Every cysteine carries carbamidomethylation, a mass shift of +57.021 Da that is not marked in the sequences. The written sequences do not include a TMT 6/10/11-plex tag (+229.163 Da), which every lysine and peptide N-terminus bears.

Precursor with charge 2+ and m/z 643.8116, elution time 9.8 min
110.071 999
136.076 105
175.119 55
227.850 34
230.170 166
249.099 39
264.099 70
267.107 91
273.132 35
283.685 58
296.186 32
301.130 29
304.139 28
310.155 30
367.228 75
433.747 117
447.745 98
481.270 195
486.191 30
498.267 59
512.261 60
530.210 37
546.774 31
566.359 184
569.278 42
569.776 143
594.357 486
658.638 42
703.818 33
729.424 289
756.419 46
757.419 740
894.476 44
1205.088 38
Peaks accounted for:
110.07: immonium H
136.08: immonium Y
230.17: cleaved tag
249.10: int HE-H2O
264.10: y2
267.11: int HE
273.13: int YH-CO
301.13: int YH
367.23: b1
447.75: b6²⁺
481.27: b3
512.26: b7²⁺
530.21: y4
566.36: a4
569.28: b8²⁺
594.36: b4
729.42: a5
757.42: b5
894.48: b6
Possible sequences: {"HGGLYHENM": "99%"}
PTMs: only the fixed ones
Theoretical neutral mass: 1285.6076 Da
Precursor error: +0.8 ppm
Explained intensity: 83%
Bond coverage: 7 of 8
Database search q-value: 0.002
Protein: Complement factor H (CFH, P08603)
Protein positions: 332-340
Organism: Homo sapiens
Peptide ends: one end was not made by the enzyme

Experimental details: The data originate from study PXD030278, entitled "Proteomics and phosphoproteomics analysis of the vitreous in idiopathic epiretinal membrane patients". Origin (species): Homo sapiens. Recorded for this sample: material: vitreous humor. Proteins were cut into peptides with trypsin. The instrument in this experiment was Orbitrap Exploris 480; ions were fragmented by HCD.